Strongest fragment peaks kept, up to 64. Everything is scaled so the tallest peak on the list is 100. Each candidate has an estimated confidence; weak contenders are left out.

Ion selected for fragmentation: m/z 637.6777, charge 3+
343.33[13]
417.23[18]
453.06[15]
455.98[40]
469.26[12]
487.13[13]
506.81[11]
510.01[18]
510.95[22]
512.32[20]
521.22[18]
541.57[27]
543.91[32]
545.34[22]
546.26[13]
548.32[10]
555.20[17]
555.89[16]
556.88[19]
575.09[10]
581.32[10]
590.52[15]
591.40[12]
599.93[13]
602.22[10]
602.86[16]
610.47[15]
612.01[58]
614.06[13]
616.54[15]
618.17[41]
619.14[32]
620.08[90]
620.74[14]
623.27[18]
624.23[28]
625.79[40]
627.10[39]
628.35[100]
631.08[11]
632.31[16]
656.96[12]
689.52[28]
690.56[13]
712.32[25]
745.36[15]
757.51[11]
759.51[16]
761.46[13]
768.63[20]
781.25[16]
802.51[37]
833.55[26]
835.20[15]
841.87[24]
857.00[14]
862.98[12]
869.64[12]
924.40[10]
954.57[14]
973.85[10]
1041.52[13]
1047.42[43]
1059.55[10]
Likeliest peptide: VSSQEHLGSALLASEVGVK
Assignment confidence: 90%
Lower-ranked matches: none
Monoisotopic mass: 1910.0109 Da
Mass error: +0.2 ppm
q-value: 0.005
Protein's organism: Ceratopteris richardii
Order not fixed by the main ion series: V1-S2, S3-L11, S14-G17, V18-K19
Assignments: 612.01: b12++ | 618.17: y6 | 689.52: y7 | 690.56: y7 isotope | 802.51: y8 | 833.55: b17++ | 862.98: y17++

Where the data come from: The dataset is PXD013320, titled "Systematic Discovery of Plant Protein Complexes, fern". Species of origin: Ceratopteris richardii. Frozen fronds powdered, extracted in Tris/NaCl/NP40 buffer, fractionated by SEC (BioSep SEC-s4000), SP3 bead digestion with trypsin, C18 desalting, Orbitrap Fusion data-dependent CID, 75 min gradient. Experimental condition: run type: fraction series; material: frond extract; extract: native extract, size exclusion chromatography. Proteolytic enzyme: trypsin. The experiment used Orbitrap Fusion as its mass spectrometer. Fragment m/z values are accurate only to about 0.5.